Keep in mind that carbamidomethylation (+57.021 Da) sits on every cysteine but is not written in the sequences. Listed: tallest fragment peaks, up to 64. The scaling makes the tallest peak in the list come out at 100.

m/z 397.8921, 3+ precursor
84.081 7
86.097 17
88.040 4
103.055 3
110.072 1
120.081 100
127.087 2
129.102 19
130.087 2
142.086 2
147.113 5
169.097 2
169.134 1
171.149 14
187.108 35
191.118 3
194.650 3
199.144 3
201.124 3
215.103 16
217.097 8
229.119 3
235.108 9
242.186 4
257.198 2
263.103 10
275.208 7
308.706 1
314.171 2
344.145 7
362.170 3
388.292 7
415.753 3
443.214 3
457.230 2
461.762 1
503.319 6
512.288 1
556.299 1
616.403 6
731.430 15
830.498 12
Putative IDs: {"FDVVDLDLKK": "near certain, 99%"}
Modifications: none | Calculated mass: 1190.6547 Da | Precursor error: -0.2 ppm | Cleavages seen: 8 of 9 | Protein: Large ribosomal subunit protein uL4 (rplD, Q1D774) | Residues: 4-13 | Precursor neutral mass: 1190.654 Da
Ions assigned: 84.08: imm. K-NH3, 86.10: imm. L/I, 88.04: imm. D, 120.08: imm. F, 129.10: y1-H2O, 130.09: y1-NH3, 147.11: y1, 171.15: internal VV-CO, 187.11: internal DV-CO, 194.65: y3^2, 199.14: internal VV, 201.12: internal DL-CO, 215.10: internal DV, 229.12: internal DL, 235.11: a2, 242.19: internal LK, 257.20: y2-H2O, 263.10: b2, 275.21: y2, 308.71: y5^2, 314.17: internal DVV, 344.15: internal DLD, 362.17: b3, 388.29: y3, 415.75: y7^2, 443.21: internal VDLD, 457.23: internal DLDL, 503.32: y4, 616.40: y5, 731.43: y6, 830.50: y7

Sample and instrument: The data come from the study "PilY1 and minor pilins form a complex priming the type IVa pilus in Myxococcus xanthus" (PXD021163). The sample material stems from Myxococcus xanthus DK 1622. Conditions of this sample: strain: DK1622 derivative. Digest: trypsin. Measured on Q Exactive.